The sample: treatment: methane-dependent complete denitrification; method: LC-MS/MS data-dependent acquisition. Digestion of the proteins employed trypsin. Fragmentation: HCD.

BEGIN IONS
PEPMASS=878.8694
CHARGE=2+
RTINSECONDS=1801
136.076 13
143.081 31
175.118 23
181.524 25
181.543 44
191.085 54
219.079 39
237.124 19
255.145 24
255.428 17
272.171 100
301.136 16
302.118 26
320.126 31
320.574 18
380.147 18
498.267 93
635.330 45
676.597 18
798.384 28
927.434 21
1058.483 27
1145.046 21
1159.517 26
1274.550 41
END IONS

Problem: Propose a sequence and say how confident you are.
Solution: SMTYDTMEYHPEPR
Probability correct: 99%
Could also be: -

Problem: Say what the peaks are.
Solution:
175.118 → y1+
272.171 → y2+
498.267 → y4+
635.330 → y5+
798.384 → y6+
927.434 → y7+
1058.483 → y8+
1159.517 → y9+
1274.550 → y10+
219.079 → b2+
320.126 → b3+
255.145 → y2-NH3+
302.118 → b3-H2O+
191.085 → a2+
380.147 → internal TYD
136.076 → imm Y

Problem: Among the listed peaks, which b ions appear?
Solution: b2 and b3.

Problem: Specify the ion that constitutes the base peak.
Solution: Ion: y2+. m/z: 272.171. Corresponds to the last 2 residues (PR), charge 1+.